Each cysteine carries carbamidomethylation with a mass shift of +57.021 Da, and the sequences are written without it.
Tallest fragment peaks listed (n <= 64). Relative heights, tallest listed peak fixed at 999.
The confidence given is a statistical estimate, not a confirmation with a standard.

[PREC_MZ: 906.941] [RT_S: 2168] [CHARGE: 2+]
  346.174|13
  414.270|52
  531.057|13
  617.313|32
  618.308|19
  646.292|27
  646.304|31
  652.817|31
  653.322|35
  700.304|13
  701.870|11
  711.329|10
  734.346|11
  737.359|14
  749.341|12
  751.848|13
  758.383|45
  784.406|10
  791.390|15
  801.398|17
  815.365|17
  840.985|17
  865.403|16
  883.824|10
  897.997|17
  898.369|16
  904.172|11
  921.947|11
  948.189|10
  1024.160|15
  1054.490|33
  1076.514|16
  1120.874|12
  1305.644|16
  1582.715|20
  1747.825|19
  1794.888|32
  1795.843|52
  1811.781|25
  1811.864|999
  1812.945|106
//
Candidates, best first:
1) MTIYHLSTECYPVAK, probability 0.90
PTMs: only the fixed ones
Chemical formula: C81H125N19O24S2
Calculated mass: 1811.8586 Da
Explained intensity: 14%
Bond coverage: 6 of 14
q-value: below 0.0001
Taxon: Chryseobacterium nematophagum
Measured neutral mass: 1811.867 Da
Explained peaks: b3 (346.174), y4 (414.270), a5 (618.308), b5 (646.304), y11²⁺ (652.817), y11²⁺ isotope (653.322), b11²⁺ (700.304), y12²⁺ (734.346), y6 (737.359), y9 (1054.490), b9 (1076.514)

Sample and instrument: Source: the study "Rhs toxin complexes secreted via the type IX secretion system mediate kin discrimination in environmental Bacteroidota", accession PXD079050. The sample was sourced from Chryseobacterium nematophagum. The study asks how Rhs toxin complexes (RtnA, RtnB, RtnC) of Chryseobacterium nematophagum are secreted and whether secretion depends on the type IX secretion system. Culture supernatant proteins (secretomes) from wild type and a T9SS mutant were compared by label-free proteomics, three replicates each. Sample details: material: culture supernatant (secreted proteins); time: overnight culture; extract: TCA precipitation. The protease here was trypsin. Instrument for these spectra: timsTOF HT.